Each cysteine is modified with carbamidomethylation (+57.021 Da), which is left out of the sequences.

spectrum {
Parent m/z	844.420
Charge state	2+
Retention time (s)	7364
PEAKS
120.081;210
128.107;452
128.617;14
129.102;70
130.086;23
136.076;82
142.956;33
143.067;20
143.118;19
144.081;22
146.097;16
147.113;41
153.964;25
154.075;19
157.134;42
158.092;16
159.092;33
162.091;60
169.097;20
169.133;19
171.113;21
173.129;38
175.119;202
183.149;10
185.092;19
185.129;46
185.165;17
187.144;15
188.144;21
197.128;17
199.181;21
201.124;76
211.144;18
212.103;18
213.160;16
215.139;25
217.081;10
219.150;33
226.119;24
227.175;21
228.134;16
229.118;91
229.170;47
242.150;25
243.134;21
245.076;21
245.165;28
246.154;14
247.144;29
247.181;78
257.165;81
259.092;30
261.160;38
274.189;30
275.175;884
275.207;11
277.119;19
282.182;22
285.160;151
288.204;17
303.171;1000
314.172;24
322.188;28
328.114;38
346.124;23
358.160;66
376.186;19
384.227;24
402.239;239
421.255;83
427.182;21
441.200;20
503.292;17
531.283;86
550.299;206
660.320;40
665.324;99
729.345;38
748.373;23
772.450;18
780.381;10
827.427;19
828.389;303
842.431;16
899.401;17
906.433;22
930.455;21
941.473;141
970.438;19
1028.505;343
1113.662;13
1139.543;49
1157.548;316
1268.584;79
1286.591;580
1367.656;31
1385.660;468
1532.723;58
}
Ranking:
- [Acetyl]-IFVEESIYDEFVR - 80%
- something else - 20%
Neutral mass: 1686.825 Da
Assigned peaks:
303.171 b2
275.175 a2
1286.591 y10
1385.660 y11
128.107 a1
1028.505 y8
1157.548 y9
828.389 y6
402.239 b3
120.081 imm F
550.299 y4
175.119 y1
285.160 b2-H2O
941.473 y7
665.324 y5
229.118 int VE
531.283 b4
421.255 y3
136.076 imm Y
1268.584 y10-H2O
201.124 int SI
358.160 int VEE
1532.723 y12
1139.543 y9-H2O
660.320 b5
173.129 int SI-CO
328.114 int EES-H2O
729.345 b6-H2O
219.150 int FV-CO
1367.656 y11-H2O
274.189 y2
259.092 int EE
247.144 int FV
384.227 b3-H2O
346.124 int EES
245.076 int DE
277.119 int EF
376.186 int FVE
158.092 y1-NH3
842.431 b7-H2O
217.081 int ES

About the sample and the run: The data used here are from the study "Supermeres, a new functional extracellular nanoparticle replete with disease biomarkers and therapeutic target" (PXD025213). The sample comes from Homo sapiens. enzyme=trypsin. Setup: Q Exactive Plus, HCD.